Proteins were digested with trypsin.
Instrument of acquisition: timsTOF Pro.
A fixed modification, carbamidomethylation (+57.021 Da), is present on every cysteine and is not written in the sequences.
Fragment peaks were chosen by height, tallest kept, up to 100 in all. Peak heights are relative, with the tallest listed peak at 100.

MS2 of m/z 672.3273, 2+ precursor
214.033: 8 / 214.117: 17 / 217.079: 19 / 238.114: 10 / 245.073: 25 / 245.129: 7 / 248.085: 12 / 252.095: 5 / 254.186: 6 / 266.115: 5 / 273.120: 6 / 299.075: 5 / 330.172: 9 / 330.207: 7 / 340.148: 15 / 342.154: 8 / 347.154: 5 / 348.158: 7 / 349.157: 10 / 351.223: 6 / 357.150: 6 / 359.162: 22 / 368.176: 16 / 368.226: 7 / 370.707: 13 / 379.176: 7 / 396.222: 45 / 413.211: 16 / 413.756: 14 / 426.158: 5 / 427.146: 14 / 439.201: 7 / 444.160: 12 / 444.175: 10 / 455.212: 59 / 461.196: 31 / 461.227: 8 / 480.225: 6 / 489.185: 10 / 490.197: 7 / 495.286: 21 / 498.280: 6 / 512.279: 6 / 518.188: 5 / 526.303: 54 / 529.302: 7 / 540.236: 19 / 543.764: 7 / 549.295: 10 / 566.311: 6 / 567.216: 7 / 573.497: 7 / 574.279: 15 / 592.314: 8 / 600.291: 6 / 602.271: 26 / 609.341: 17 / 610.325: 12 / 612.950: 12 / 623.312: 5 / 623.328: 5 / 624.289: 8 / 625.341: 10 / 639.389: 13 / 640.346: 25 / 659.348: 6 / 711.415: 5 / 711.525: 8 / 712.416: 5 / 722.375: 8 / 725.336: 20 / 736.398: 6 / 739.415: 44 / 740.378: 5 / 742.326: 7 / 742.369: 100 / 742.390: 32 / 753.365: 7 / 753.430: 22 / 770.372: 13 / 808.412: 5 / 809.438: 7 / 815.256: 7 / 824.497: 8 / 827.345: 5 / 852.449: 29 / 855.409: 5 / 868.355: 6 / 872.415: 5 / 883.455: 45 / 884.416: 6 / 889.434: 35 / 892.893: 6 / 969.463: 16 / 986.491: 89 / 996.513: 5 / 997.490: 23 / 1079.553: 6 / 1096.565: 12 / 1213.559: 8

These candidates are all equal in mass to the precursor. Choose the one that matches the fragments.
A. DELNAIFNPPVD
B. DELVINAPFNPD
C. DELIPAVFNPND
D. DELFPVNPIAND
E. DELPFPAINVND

Answer: E (DELPFPAINVND).

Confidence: 99%
Peaks accounted for: 214.117 -> internal-NV; 217.079 -> a2; 245.073 -> b2; 245.129 -> internal-PF; 248.085 -> y2; 340.148 -> b3-H2O; 347.154 -> y3; 396.222 -> internal-PAIN; 444.175 -> y4-NH3; 455.212 -> b4; 461.196 -> y4; 495.286 -> internal-PAINV; 574.279 -> y5; 602.271 -> b5; 640.346 -> internal-PFPAIN; 725.336 -> y7-NH3; 742.369 -> y7; 770.372 -> b7; 872.415 -> y8-NH3; 883.455 -> b8; 889.434 -> y8; 969.463 -> y9-NH3; 986.491 -> y9; 997.490 -> b9; 1079.553 -> b10-NH3; 1096.565 -> b10